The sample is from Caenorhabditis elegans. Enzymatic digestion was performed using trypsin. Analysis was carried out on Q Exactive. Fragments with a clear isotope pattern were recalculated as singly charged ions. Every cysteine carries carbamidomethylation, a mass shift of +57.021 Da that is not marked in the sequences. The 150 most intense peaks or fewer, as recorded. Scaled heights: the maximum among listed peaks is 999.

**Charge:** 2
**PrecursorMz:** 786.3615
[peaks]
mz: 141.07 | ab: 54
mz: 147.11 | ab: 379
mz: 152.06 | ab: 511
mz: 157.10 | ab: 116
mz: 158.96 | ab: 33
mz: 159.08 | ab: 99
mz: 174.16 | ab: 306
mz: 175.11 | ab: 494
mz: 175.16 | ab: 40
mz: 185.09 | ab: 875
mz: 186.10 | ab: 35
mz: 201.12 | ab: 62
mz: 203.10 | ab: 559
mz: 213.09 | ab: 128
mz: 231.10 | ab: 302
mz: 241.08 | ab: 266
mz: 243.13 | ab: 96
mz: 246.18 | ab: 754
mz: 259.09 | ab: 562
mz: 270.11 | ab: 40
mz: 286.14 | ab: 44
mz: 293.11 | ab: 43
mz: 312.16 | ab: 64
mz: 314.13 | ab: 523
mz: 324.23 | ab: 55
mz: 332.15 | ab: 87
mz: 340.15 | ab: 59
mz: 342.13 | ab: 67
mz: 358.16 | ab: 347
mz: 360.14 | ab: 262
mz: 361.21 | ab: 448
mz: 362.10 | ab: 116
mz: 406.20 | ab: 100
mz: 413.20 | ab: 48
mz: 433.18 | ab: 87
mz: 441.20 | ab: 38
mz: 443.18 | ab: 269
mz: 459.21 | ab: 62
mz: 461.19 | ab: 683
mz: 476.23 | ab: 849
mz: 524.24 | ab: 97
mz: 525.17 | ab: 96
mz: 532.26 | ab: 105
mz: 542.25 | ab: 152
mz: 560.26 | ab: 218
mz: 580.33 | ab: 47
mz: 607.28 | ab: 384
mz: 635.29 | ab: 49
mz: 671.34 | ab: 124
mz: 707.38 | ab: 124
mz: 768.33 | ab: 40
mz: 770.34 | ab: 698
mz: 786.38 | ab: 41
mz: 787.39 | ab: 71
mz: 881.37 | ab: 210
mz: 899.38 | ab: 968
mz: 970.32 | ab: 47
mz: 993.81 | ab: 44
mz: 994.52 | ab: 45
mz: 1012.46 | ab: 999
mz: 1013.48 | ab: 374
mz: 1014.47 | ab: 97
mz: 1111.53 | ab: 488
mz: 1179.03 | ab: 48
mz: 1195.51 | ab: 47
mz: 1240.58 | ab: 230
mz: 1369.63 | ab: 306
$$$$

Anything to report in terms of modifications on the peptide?
Yes, the following: deamidation on N10.

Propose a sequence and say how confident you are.
1) TTEEVIEYMN(deam)DVK | very high

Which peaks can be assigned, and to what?
147.11: y_1
175.11: a_2
185.09: b_2-H2O
186.10: b_2-H2O iso1
203.10: b_2
213.09: int(TE-H2O)
231.10: int(TE)
241.08: int(EE-H2O)
243.13: int(IE)
246.18: y_2
259.09: int(EE)
293.11: int(EY)
314.13: b_3-H2O
332.15: b_3
340.15: int(EEV-H2O)
342.13: int(TEE-H2O)
358.16: int(EEV)
360.14: int(TEE)
361.21: y_3
362.10: int(MN(deam)D)
406.20: int(IEY)
443.18: b_4-H2O
459.21: y_4-NH3
461.19: b_4
476.23: y_4
525.17: int(YMN(deam)D)
532.26: a_5
542.25: b_5-H2O
560.26: b_5
607.28: y_5
770.34: y_6
881.37: y_7-H2O
899.38: y_7
1012.46: y_8
1111.53: y_9
1240.58: y_10
1369.63: y_11

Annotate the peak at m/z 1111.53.
m/z 1111.53 is y_9: the last 9 residues (VIEYMNDVK), charge 1+.

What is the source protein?
Putative rRNA methyltransferase (CELE_H06I04.3, Q9N5N9), residues 291 to 303.

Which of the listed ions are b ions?
b2, b3, b4 and b5.

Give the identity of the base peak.
m/z 1012.46, ion y_8, the last 8 residues (IEYMNDVK), charge 1+.